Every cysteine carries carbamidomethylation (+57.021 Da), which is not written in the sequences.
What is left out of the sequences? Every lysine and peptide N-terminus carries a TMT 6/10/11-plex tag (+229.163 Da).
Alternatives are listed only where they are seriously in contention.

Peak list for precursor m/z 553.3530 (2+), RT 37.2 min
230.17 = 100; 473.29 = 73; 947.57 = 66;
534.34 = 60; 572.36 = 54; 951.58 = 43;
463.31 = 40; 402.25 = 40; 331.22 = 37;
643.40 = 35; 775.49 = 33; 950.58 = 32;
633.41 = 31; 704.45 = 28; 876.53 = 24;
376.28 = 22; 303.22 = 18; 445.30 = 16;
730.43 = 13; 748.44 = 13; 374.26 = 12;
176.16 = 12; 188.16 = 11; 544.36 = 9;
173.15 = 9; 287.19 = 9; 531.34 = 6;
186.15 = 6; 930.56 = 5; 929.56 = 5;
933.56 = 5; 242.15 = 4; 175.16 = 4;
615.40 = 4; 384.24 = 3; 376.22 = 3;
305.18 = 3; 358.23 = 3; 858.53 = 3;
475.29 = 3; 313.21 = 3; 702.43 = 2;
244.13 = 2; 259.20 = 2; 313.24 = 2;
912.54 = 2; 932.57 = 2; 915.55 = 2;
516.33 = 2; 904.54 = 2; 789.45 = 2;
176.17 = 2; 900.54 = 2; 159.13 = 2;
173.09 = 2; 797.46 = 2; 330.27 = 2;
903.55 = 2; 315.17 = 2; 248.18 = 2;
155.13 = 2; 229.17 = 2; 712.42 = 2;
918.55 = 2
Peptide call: TAAVASK 0.99
Modified residues: only the fixed ones
Calculated mass: 1104.6909 Da
Precursor error: +0.5 ppm
Explained intensity: 68%
Source protein: Myosin heavy chain, non-muscle (zip, Q99323)
Organism: Drosophila melanogaster
Neutral mass: 1104.691 Da
Residues the ladder does not order: none
Peak identities: 376.28 is y1 +K, 463.31 is y2 +S, 534.34 is y3 +A, 633.41 is y4 +V, 704.45 is y5 +A, 775.49 is y6 +A, 331.22 is b1 +T, 402.25 is b2 +A, 473.29 is b3 +A, 572.36 is b4 +V, 643.40 is b5 +A, 730.43 is b6 +S, 516.33 is y3-H2O, 615.40 is y4-H2O, 384.24 is b2-H2O, 712.42 is b6-H2O, 303.22 is a1, 374.26 is a2, 445.30 is a3, 544.36 is a4, 702.43 is a6, 242.15 is int. AAV, 230.17 is cleaved tag

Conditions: The specimen is from Drosophila melanogaster. 18-24 h embryos lysed in NP40 buffer; anti-HA magnetic bead IP; methanol/chloroform precipitation, trypsin digestion, TMT10plex labelling, pooled; MudPIT (C18/SCX) nanoLC-MS/MS with data-dependent HCD on Orbitrap. Sample details: material: embryos; time: 18-24 h after egg laying; extract: anti-HA immunoprecipitation; mixed conditions: BRWD3-HA IP and Oregon-R control IP, 3 replicates each. Digest: trypsin. Instrument and fragmentation method: Orbitrap Fusion, HCD.